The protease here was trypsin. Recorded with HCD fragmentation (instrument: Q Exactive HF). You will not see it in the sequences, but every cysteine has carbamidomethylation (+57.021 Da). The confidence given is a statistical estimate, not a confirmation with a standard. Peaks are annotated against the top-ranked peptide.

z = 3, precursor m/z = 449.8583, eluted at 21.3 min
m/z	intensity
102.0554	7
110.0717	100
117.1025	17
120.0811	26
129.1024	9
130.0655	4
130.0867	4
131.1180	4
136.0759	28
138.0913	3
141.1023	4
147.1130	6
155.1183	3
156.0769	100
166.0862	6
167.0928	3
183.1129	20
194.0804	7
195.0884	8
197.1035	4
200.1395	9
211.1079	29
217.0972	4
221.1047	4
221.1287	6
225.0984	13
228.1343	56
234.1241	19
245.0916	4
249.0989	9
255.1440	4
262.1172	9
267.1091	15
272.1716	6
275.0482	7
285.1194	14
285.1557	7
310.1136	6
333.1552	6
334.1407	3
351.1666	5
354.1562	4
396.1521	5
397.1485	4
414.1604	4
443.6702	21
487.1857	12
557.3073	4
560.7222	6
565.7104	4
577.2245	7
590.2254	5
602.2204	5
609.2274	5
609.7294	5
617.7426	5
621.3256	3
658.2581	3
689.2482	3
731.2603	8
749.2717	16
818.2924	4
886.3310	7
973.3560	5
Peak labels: 156.0769 y1 +H | 285.1194 y2 +E | 414.1604 y3 +E | 577.2245 y4 +Y | 749.2717 y6 +GD | 886.3310 y7 +H | 443.6702 y7^2 | 973.3560 y8 +S | 487.1857 y8^2 | 560.7222 y9^2 +F | 617.7426 y10^2 +N | 228.1343 b2 +LN | 267.1091 y2-H2O | 396.1521 y3-H2O | 731.2603 y6-H2O | 609.2274 y10-NH3^2 | 211.1079 b2-NH3 | 200.1395 a2 | 167.0928 int HG-CO | 195.0884 int HG | 197.1035 int SH-CO | 225.0984 int SH | 234.1241 int NF-CO | 262.1172 int NF | 310.1136 int HGD | 397.1485 int SHGD | 102.0554 imm E | 110.0717 imm H | 120.0811 imm F | 136.0759 imm Y | 609.7294 y10-NH3^2 isotope
Proposed sequence: LNFSHGDYEEH, 99%
Theoretical neutral mass: 1346.5527 Da; Explained intensity: 75%; Backbone bonds with an ion: 9 of 10; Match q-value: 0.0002; Peptide ends: one end was not made by the enzyme; Residues the ladder does not order: G6-D7